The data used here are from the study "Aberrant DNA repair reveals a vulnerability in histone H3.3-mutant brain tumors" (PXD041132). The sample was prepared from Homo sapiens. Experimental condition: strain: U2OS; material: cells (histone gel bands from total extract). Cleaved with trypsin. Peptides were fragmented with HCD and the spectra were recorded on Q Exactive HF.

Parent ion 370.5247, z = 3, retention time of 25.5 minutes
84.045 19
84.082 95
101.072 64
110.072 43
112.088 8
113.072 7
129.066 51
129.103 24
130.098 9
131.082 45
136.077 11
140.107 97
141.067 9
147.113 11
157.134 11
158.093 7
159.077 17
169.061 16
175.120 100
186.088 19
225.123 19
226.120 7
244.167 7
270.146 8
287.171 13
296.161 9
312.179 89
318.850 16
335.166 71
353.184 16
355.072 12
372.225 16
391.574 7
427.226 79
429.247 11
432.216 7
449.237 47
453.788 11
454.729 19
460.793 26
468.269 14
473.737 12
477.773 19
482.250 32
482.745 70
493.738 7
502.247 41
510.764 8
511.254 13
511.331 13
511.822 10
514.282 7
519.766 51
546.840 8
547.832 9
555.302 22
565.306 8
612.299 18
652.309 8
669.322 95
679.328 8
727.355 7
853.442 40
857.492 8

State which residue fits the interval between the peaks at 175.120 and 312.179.
The residue matching the gap of 137.059 is histidine (H), residue mass 137.059.

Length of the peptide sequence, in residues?
9 residues long.

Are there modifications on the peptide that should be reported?
Yes. Present: propionylation on K4.

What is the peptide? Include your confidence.
AGQK(prop)GYHHR (90%)

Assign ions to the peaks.
84.045 -> imm(Q-NH3), 101.072 -> a2, 110.072 -> imm(H), 112.088 -> imm(R-NH3), 129.066 -> b2, 136.077 -> imm(Y), 158.093 -> y1-NH3, 175.120 -> y1, 186.088 -> int GQ, 225.123 -> y3++, 312.179 -> y2, 335.166 -> y5++, 427.226 -> y6++, 432.216 -> y3-NH3, 449.237 -> y3, 482.745 -> y7-NH3++, 511.254 -> y8-NH3++, 519.766 -> y8++, 612.299 -> y4, 669.322 -> y5, 853.442 -> y6

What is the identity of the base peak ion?
At m/z 175.120 the ion is y1, which denotes the last residue (R), charge 1+.